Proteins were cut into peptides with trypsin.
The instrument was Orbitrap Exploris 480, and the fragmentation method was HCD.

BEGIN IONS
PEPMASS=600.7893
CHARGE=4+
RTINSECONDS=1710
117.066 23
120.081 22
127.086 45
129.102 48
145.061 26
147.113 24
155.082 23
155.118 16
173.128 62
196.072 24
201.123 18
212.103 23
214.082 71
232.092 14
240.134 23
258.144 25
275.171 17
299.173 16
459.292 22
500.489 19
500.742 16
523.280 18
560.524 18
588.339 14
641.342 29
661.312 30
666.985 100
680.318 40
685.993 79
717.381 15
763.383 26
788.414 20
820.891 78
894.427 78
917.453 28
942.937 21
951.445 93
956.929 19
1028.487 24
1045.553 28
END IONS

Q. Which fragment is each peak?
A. y1 +K at 147.113; y2 +Q at 275.171; y4 +AL at 459.292; y5 +E at 588.339; y6 +E at 717.381; y7 +A at 788.414; y8 +E at 917.453; y9 +K at 1045.553; y9++ at 523.280; y11++ +HV at 641.342; y13++ +ED at 763.383; y14++ +D at 820.891; y15++ +F at 894.427; y16++ +N at 951.445; y17+++ +P at 666.985; y18++ +G at 1028.487; y18+++ at 685.993; b2 +GS at 145.061; b3 +S at 232.092; y1-H2O at 129.102; y2-NH3 at 258.144; y16-NH3++ at 942.937; b3-H2O at 214.082; a2 at 117.066; internal GP-CO at 127.086; internal GP at 155.082; internal SL-CO at 173.128; internal SL at 201.123; internal PN at 212.103; imm. F at 120.081

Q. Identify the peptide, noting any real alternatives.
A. GSSLGPNFDEDHVKEAEEALQK (secure)

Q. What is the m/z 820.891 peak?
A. For m/z 820.891, the assignment is y14++: the last 14 residues (DEDHVKEAEEALQK), charge 2+.

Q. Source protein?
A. Phospho-2-dehydro-3-deoxyheptonate aldolase (Amuc_0744, B2UQ45), residues 236 to 257.

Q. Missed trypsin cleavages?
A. 1 missed: after K14.